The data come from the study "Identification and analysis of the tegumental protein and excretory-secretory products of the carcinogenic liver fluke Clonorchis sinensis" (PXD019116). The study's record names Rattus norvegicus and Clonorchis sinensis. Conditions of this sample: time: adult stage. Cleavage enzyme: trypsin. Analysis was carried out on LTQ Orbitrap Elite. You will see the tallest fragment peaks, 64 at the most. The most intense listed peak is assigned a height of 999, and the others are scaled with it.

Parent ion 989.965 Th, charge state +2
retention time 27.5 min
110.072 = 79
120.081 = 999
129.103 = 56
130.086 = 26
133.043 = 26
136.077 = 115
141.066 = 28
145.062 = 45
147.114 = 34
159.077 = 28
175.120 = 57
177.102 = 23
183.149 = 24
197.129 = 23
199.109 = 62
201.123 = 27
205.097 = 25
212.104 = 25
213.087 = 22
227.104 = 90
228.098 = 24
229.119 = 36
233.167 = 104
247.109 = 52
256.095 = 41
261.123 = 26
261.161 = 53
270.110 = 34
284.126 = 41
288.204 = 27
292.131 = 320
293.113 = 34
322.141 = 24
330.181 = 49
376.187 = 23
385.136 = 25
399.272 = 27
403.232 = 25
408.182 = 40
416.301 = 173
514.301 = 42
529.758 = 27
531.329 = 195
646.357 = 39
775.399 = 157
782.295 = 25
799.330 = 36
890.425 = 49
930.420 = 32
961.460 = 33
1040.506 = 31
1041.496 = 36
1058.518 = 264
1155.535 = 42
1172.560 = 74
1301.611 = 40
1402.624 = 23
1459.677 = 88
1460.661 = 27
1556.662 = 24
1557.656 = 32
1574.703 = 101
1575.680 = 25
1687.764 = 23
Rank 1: SGFIDGTENPADEDDRIK
Match confidence: 0.99
Modifications: none | Formula: C82H127N23O34 | Monoisotopic mass: 1977.8916 Da | Share of listed intensity explained: 74% | Bond coverage: 14 of 17 | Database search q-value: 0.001 | Protein match: Dye-decolorizing peroxidase YfeX (CSKR_106515, A0A419PJB7) | Residues: 332-349 | Observed mass: 1977.915 Da | Cleavage: one end was not made by the enzyme
Fragment assignments: 147.114 -> y1 +K | 416.301 -> y3 +RI | 531.329 -> y4 +D | 646.357 -> y5 +D | 775.399 -> y6 +E | 890.425 -> y7 +D | 961.460 -> y8 +A | 1058.518 -> y9 +P | 529.758 -> y9^2 | 1172.560 -> y10 +N | 1301.611 -> y11 +E | 1459.677 -> y13 +GT | 1574.703 -> y14 +D | 145.062 -> b2 +SG | 292.131 -> b3 +F | 129.103 -> y1-18 | 130.086 -> y1-17 | 399.272 -> y3-17 | 514.301 -> y4-17 | 1040.506 -> y9-18 | 1041.496 -> y9-17 | 1155.535 -> y10-17 | 141.066 -> int(GT-18) | 159.077 -> int(GT) | 177.102 -> int(GF-28) | 201.123 -> int(ID-28) | 205.097 -> int(GF) | 212.104 -> int(NP) | 229.119 -> int(ID) | 233.167 -> int(FI-28) | 261.161 -> int(FI) | 284.126 -> int(PAD) | 376.187 -> int(FID) | 120.081 -> Imm-F